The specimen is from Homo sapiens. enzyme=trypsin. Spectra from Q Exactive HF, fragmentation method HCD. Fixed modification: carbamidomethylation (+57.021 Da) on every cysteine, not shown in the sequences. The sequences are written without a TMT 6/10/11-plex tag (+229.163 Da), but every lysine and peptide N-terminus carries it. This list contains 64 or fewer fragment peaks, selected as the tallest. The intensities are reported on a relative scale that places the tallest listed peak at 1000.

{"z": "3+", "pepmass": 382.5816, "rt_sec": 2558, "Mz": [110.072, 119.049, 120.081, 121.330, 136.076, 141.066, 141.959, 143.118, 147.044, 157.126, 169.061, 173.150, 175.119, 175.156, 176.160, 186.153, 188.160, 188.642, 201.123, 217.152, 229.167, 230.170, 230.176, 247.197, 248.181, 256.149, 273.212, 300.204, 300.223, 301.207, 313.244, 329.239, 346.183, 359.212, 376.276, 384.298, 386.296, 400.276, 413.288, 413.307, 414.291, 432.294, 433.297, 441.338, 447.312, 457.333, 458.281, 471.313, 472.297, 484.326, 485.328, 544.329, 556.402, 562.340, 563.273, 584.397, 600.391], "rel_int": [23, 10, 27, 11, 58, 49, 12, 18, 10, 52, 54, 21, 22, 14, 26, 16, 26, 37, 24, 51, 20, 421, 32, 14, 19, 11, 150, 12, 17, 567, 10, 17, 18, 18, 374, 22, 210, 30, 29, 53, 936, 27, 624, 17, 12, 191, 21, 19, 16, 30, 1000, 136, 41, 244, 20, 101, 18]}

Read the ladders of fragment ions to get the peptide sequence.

From precursor m/z 382.5816 and charge 3+, the neutral mass comes to 1144.723 Da.

Stepping through the y ions from the C-terminus, beginning from water plus a proton (19.018):
y1 376.276: +357.258 = K(+229.16)
y2 433.297: +57.021 = G
y3 562.340: +129.043 = E
From: last y ion; to: whole peptide (MH+); difference: 583.39 = an open gap

b ions read from the N-terminal end; the starting point is a proton (1.007):
b1 301.207: +300.200 = A with the terminal +229.16
b2 414.291: +113.084 = L/I
b3 485.328: +71.037 = A
b4 584.397: +99.069 = V
Going from the last b ion to the whole peptide (MH+ minus water): 543.32 = tentatively K(+229.16) + W, order unknown

It matches ALAVEGK, which is 1144.722 Da by calculation. Caveat: nothing in these steps tells L from I.

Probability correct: 98%
Labelled peaks: 376.276 (y1), 188.642 (y1(2+)), 433.297 (y2), 217.152 (y2(2+)), 562.340 (y3), 301.207 (b1), 414.291 (b2), 485.328 (b3), 584.397 (b4), 544.329 (y3-H2O), 273.212 (a1), 386.296 (a2), 457.333 (a3), 556.402 (a4), 230.170 (whole tag)